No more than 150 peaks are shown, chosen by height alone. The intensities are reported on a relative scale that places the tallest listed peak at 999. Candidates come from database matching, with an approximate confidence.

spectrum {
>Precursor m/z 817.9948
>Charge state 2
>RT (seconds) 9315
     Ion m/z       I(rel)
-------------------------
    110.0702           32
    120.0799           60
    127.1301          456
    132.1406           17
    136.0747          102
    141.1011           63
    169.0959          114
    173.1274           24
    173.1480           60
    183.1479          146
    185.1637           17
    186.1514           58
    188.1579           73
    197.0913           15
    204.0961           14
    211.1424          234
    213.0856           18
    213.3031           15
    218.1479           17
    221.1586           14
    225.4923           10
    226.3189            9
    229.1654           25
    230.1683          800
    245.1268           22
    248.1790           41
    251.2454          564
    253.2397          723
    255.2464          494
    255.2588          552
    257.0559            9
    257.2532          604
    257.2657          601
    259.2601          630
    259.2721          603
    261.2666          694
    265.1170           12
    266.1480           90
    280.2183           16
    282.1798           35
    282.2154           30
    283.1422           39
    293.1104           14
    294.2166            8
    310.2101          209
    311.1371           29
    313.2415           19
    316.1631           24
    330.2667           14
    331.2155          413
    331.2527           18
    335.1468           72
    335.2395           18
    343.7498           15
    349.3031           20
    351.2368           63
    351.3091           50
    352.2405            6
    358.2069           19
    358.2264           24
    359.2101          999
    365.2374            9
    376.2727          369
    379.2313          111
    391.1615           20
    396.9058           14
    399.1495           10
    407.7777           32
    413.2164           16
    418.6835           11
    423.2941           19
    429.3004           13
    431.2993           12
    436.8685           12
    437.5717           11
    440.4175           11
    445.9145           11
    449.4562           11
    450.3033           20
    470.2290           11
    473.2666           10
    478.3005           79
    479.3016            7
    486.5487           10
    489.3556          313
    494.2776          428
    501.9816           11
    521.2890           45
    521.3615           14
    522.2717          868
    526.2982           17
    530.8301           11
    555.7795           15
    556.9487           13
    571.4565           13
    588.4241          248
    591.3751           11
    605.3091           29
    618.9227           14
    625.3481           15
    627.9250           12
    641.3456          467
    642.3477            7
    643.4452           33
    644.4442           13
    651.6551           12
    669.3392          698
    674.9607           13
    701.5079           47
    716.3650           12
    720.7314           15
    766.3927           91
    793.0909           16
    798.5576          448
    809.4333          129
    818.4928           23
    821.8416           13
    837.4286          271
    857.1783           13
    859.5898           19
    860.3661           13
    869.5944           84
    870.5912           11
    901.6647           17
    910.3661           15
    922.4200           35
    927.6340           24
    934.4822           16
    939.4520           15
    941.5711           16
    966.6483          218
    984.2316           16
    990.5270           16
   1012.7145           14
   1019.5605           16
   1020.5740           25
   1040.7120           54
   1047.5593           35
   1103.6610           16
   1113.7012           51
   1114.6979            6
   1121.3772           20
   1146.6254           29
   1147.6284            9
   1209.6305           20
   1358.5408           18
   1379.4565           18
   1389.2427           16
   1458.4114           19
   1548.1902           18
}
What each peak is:
376.2727 y1 +K[TMT6plex]
489.3556 y2 +L
588.4241 y3 +V
701.5079 y4 +L
798.5576 y5 +P
869.5944 y6 +A
966.6483 y7 +P
359.2101 b1 +[TMT6plex]-E
522.2717 b2 +Y
669.3392 b3 +F
766.3927 b4 +P
837.4286 b5 +A
934.4822 b6 +P
1047.5593 b7 +L
1146.6254 b8 +V
331.2155 a1
494.2776 a2
641.3456 a3
809.4333 a5
141.1011 internal-PA-CO
169.0959 internal-PA
183.1479 internal-PL-CO
211.1424 internal-PL
245.1268 internal-FP
266.1480 internal-PAP
282.1798 internal-APL
283.1422 internal-YF-CO
310.2101 internal-PLV
311.1371 internal-YF
316.1631 internal-FPA
379.2313 internal-PAPL
413.2164 internal-FPAP
423.2941 internal-PLVL
478.3005 internal-PAPLV
120.0799 Imm-F
136.0747 Imm-Y
230.1683 cleaved tag
127.1301 tag reporter
479.3016 internal-PAPLV 13C
642.3477 a3 13C
870.5912 y6 13C
1147.6284 b8 13C
Peptide: [TMT6plex]-EYFPAPLVLK[TMT6plex] [very strong]
Monoisotopic mass: 1633.9849 Da | Precursor error: -6.0 ppm | Backbone bonds with an ion: 9 of 9 | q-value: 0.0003 | Neutral mass: 1633.975 Da | Residues the ladder does not order: none

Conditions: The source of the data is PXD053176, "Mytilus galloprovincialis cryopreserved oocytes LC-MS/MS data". Species sampled: Mytilus galloprovincialis. Recorded for this sample: material: oocytes; multiplexed conditions: seawater control, DMSO 1.5 M, ethylene glycol 1.5 M, each cryoprotectant with flash freezing or monitored slow freezing; fraction: 7. Digestion of the proteins employed trypsin. Acquisition instrument: LTQ Orbitrap Elite.